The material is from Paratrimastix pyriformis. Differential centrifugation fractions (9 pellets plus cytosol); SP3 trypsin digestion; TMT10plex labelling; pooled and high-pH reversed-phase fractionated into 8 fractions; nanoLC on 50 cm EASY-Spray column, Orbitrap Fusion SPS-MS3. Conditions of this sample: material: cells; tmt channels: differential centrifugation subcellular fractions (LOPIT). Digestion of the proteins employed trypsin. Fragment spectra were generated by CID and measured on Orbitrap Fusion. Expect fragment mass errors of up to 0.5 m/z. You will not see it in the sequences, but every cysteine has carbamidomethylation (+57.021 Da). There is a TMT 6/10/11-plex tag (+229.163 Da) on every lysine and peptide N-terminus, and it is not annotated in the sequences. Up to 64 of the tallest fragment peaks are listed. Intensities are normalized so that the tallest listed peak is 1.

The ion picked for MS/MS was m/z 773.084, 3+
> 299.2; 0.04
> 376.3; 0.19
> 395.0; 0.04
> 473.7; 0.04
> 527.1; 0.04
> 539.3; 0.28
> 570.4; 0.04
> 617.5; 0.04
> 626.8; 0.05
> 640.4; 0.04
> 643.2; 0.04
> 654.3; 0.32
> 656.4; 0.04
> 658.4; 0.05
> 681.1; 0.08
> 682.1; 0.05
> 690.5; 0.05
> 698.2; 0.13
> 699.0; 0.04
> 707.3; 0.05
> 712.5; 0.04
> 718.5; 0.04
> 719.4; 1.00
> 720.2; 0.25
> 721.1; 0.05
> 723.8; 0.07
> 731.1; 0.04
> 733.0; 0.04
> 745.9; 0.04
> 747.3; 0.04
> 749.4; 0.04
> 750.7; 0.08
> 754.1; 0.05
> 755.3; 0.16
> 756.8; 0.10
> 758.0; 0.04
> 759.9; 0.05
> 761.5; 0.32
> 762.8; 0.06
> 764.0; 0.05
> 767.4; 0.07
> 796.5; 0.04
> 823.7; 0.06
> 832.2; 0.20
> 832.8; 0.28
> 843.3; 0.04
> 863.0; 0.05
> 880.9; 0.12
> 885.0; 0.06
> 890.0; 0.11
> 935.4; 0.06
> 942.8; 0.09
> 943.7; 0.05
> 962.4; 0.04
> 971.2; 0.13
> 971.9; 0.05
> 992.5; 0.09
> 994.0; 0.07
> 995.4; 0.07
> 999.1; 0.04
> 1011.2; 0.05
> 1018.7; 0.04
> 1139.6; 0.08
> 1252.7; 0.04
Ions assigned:
y1 +K 376.3
y2 +Y 539.3
y3 +D 654.3
b4 749.4
b6 +DA 935.4
b7 +G 992.5
b8 +F 1139.6
b8(2+) 570.4
b9 +L 1252.7
b11(2+) +NA 719.4
b13(2+) +LL 832.8
b14(2+) +D 890.0
b14-H2O(2+) 880.9
Sequence: LM[Oxidation]MQDAGFLNALLDYK
P(correct): 55%
Competing matches: LMM[Oxidation]QDAGFLNALLDYK - 45%
The fragments leave the site open.
Protein match: Dynein heavy chain 8 (PAPYR_5947, A0ABQ8ULL9) | Protein positions: 2922-2937